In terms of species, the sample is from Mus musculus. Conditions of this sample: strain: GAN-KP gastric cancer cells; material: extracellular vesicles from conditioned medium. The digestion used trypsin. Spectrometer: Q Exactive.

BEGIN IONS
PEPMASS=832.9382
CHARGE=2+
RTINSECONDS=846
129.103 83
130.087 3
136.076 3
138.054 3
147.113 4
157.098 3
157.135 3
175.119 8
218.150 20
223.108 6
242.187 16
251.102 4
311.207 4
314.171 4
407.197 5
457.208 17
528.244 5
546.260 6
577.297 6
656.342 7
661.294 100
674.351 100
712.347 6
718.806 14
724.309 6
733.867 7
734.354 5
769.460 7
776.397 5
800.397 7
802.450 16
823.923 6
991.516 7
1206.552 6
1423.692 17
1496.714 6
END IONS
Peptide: LKSYENQKPPFDAK 0.99
Modifications: none
Formula: C76H117N19O23
Error: +2.9 ppm
Share of listed intensity explained: 64%
Bonds covered: 7 of 13
From protein: NADPH--cytochrome P450 reductase (Por, P37040)
Species: Mus musculus
Neutral mass: 1663.862 Da
Order taken from the database: S3-Q7, P10-D12
Peak annotations: 147.113 = y1, 218.150 = y2, 577.297 = y5, 674.351 = y6, 802.450 = y7, 1423.692 = y12, 712.347 = y12 2+, 776.397 = y13 2+, 242.187 = b2, 991.516 = b8, 129.103 = y1-H2O, 130.087 = y1-NH3, 656.342 = y6-H2O, 311.207 = b3-H2O, 823.923 = parent-H2O 2+, 223.108 = int SY-CO, 251.102 = int SY, 457.208 = int PPFD, 528.244 = int PPFDA, 136.076 = Imm-Y